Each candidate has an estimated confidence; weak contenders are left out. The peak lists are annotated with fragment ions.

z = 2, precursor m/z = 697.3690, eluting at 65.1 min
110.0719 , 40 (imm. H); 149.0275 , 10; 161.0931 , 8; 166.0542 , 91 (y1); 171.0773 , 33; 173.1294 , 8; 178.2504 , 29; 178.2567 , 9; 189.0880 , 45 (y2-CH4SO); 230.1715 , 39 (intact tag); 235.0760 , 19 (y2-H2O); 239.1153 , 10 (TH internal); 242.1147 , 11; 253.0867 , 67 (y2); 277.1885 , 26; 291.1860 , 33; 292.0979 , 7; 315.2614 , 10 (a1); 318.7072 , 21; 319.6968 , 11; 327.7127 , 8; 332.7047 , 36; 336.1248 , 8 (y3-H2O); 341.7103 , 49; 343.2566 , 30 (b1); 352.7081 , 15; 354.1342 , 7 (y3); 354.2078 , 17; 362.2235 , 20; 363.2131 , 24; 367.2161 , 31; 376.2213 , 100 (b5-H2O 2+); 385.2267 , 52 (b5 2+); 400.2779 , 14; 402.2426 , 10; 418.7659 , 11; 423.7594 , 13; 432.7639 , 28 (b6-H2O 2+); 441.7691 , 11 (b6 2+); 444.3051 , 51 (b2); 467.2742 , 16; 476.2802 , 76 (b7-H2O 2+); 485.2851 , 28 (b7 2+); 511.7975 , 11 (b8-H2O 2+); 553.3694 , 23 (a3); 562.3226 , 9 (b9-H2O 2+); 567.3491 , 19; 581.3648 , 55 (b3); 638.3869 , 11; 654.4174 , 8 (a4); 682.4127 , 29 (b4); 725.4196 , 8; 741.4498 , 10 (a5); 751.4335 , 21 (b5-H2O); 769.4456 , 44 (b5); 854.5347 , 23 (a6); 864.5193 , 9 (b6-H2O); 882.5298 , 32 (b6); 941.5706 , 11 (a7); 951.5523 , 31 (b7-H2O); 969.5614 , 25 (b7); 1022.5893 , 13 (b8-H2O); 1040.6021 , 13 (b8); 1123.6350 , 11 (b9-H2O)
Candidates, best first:
1) [+229.1629]-LTHTSLSATSM[+15.9949] | firm, 99%
Molecular formula: C55[13C]4H101N14[15N]O21S
Theoretical neutral mass: 1392.7122 Da
Share of listed intensity explained: 68%
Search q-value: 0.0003
Protein match: Uncharacterized protein (Dhaf_0623, B8FV43)
Residues: 168-178
Species: Desulfitobacterium hafniense
Measured neutral mass: 1392.723 Da
Specificity: one end was not made by the enzyme

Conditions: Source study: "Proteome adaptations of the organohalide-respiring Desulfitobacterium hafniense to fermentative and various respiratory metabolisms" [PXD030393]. Sample source (organism): Desulfitobacterium hafniense DCB-2. Sample details: strain: DCB-2; material: cells; extract: OFF-Gel peptide fraction; fraction: 09. The digesting enzyme was trypsin. Instrument and fragmentation method: Orbitrap Fusion Lumos, HCD.